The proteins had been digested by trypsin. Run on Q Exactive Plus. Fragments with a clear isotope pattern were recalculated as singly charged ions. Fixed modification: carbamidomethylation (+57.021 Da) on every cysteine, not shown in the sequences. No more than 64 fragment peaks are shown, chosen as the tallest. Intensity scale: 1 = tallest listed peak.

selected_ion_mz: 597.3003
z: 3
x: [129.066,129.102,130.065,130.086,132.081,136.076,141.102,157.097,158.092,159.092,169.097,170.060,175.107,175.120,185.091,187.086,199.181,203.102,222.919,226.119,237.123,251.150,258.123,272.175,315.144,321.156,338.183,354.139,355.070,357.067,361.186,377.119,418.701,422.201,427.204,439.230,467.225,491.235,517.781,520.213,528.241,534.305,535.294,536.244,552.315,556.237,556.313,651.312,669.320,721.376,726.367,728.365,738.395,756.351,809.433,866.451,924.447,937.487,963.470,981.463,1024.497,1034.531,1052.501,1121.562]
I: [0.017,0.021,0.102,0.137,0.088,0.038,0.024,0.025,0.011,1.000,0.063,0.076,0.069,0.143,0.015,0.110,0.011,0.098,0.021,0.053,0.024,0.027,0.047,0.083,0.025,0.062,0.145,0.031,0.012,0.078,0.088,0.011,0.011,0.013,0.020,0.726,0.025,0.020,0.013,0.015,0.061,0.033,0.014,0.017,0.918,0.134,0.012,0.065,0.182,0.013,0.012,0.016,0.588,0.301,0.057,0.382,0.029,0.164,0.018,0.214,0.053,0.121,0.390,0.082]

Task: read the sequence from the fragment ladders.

The 3+ precursor ion, m/z 597.3003, has neutral mass 1788.879 Da.

Reading the y ions from the C-terminus, with water plus a proton (19.018) as the start:
y1 175.120: +156.102 = R
y2 338.183: +163.063 = Y
y3 439.230: +101.047 = T
y4 552.315: +113.085 = L/I
y5 738.395: +186.080 = W
y6 809.433: +71.038 = A
y7 866.451: +57.018 = G
y8 937.487: +71.036 = A
y9 1034.531: +97.044 = P
y10 1121.562: +87.031 = S
Remaining mass between the last y ion and MH+: 668.32 = an unresolved gap

b ions: N-terminus first, starting mass one proton (1.007):
b2 203.102: +202.095 = a gap that could be A + M, or T + T
b? 556.237: +353.135 = an unresolved gap
b? 669.320: +113.083 = L/I
b? 756.351: +87.031 = S
b? 924.447: +168.096 = a gap that could be A + P
b? 981.463: +57.016 = G
b? 1052.501: +71.038 = A

Putting the steps together: [202.095][353.135]LSPAGAWLTYR. This is not a full sequence. Leu and Ile weigh the same, so both are written L.

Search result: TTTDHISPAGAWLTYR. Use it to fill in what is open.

202.095 Da is TT, whose residues add up to 202.095.
353.135 Da is TDH, whose residues add up to 353.134.
Calculated mass 1788.879 Da; observed 1788.879 Da.

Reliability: secure
Explained peaks:
129.066  internal AG
136.076  immonium Y
141.102  internal PA-CO
158.092  y1-NH3
159.092  immonium W
169.097  internal PA
175.107  a2
175.120  y1
185.091  b2-H2O
203.102  b2
226.119  internal PAG
251.150  internal HI
258.123  internal AW
315.144  internal GAW
321.156  y2-NH3
338.183  y2
354.139  internal TDH
361.186  y5-NH3^2
422.201  y3-NH3
427.204  b8^2
439.230  y3
467.225  internal TDHI
491.235  b10^2
517.781  y9^2
528.241  a5
534.305  y4-H2O
552.315  y4
556.237  b5
651.312  b6-H2O
669.320  b6
738.395  y5
756.351  b7
809.433  y6
866.451  y7
924.447  b9
937.487  y8
981.463  b10
1034.531  y9
1052.501  b11
1121.562  y10